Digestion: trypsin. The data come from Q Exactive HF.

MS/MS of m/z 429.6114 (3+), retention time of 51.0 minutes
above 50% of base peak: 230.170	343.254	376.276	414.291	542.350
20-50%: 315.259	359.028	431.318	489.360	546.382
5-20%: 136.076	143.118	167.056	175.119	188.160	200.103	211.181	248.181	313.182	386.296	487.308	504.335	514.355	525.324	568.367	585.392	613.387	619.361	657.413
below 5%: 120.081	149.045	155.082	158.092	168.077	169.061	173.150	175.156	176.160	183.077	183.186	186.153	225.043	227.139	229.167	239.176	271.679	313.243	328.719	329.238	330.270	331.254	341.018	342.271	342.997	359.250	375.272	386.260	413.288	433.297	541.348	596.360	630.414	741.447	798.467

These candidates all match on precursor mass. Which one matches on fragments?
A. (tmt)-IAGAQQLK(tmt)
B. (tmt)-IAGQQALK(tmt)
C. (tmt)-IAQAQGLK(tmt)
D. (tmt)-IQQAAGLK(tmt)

C - (tmt)-IAQAQGLK(tmt). b and y ions that find a matching peak: 6 for A, 5 for B, 9 for C and 6 for D.

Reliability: 0.99
Fragment matches:
376.276 y1
489.360 y2
546.382 y3
343.254 b1
414.291 b2
542.350 b3
613.387 b4
741.447 b5
798.467 b6
359.250 y1-NH3
657.413 y4-NH3
525.324 b3-NH3
596.360 b4-NH3
315.259 a1
386.296 a2
514.355 a3
585.392 a4
200.103 internal AQ
230.170 whole tag